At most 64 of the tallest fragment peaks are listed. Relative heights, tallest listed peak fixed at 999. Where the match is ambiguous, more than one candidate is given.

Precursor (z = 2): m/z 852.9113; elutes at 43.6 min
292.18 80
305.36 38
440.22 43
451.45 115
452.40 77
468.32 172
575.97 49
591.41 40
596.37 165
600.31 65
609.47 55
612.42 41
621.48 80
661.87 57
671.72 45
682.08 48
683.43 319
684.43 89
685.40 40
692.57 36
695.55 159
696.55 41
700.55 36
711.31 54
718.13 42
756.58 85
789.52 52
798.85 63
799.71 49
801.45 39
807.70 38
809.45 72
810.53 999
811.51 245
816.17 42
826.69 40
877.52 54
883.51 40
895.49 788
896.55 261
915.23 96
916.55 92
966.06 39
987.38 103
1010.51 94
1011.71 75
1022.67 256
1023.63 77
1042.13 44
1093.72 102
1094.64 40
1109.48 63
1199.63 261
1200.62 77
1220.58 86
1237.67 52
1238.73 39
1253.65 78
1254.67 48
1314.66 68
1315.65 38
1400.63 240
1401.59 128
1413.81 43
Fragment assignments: 451.45 y1+, 609.47 y3+, 756.58 y4+, 916.55 y5+, 987.38 y6+, 1199.63 y8+, 600.31 y8++, 1314.66 y9+, 1413.81 y10+, 292.18 b2+, 789.52 b7+, 1237.67 b11-NH3+, 1200.62 y8+ isotope, 1238.73 b11-NH3+ isotope, 1315.65 y9+ isotope
Call: YQVDPDAC(cam)FSAK(itraq8) [highly likely]
PTMs: carbamidomethylation on C8 and an iTRAQ 8-plex tag on K12
Explained intensity: 17%
Protein match: Non-selective voltage-gated ion channel VDAC1 (Vdac1, Q9Z2L0)
Observed mass: 1703.808 Da
Residues whose order the peaks leave open: Y1-Q2, P5-D6, S10-A11

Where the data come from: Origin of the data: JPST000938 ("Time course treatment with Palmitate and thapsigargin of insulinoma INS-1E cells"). Biological source: Rattus rattus. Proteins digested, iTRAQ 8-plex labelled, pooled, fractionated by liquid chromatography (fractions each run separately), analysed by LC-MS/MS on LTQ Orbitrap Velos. Sample conditions: material: INS-1E insulinoma cells; strain: INS-1E. Protease for the digest: trypsin. For these measurements the instrument was LTQ Orbitrap Velos and fragmentation was done by CID. Fragment m/z values are accurate only to about 0.5.